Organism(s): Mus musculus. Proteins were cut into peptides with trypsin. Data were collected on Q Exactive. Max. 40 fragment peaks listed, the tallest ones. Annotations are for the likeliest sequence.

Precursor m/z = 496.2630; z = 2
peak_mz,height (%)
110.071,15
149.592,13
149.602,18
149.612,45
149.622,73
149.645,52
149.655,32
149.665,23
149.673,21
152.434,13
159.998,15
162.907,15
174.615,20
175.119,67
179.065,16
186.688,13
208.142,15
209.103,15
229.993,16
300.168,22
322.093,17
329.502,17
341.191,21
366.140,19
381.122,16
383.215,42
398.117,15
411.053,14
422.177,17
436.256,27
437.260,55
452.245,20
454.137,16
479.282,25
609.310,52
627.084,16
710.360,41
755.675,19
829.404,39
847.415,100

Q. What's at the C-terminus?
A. The residue is arginine (R).

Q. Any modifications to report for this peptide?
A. Yes; an iTRAQ 4-plex tag on the N-terminus.

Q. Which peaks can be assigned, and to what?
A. 175.12 is y1, 609.31 is b4, 383.22 is b2, 710.36 is y6, 110.07 is imm. H

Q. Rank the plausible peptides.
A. (+144.10)-HTPEHAR
Conf.: 0.95

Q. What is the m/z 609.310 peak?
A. For m/z 609.310, the assignment is b4: the first 4 residues (HTPE), charge 1+.

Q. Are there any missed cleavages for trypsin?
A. There are none.